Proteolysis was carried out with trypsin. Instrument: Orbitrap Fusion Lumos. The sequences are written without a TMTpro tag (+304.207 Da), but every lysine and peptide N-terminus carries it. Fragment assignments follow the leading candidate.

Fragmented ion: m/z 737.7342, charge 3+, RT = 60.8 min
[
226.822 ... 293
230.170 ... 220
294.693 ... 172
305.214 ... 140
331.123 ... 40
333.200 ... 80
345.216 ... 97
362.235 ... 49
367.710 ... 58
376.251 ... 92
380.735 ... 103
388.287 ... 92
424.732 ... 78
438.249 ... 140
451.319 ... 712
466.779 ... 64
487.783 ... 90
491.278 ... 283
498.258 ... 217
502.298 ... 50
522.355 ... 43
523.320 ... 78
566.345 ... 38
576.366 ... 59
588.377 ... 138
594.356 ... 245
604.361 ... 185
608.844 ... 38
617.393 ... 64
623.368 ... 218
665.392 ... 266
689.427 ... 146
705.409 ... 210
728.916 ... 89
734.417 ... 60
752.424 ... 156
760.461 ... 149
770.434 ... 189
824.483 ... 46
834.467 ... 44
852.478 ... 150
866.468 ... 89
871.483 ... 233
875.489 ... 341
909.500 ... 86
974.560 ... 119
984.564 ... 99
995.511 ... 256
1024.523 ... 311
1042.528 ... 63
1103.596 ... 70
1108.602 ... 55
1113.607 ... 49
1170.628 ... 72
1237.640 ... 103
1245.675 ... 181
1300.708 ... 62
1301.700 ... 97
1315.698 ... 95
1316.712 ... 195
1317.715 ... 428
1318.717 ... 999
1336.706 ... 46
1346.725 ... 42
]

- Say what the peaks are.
  y2^2 at 294.693, intact tag at 305.214, int(SNE) at 331.123, y3^2 at 345.216, b1 at 376.251, y4^2 at 380.735, y5^2 at 438.249, y1 at 451.319, y6^2 at 487.783, b2 at 523.320, y2 at 588.377, b3 at 594.356, y8^2 at 608.844, b4 at 665.392, y3 at 689.427, b5-H2O at 734.417, b5 at 752.424, y4 at 760.461, b6 at 866.468, y5 at 875.489, y6 at 974.560, b7 at 995.511, y7 at 1103.596, b8 at 1108.602, b9 at 1237.640, b10 at 1336.706

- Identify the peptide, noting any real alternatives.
  AFAASNELEVN(deam)ATHK - 99%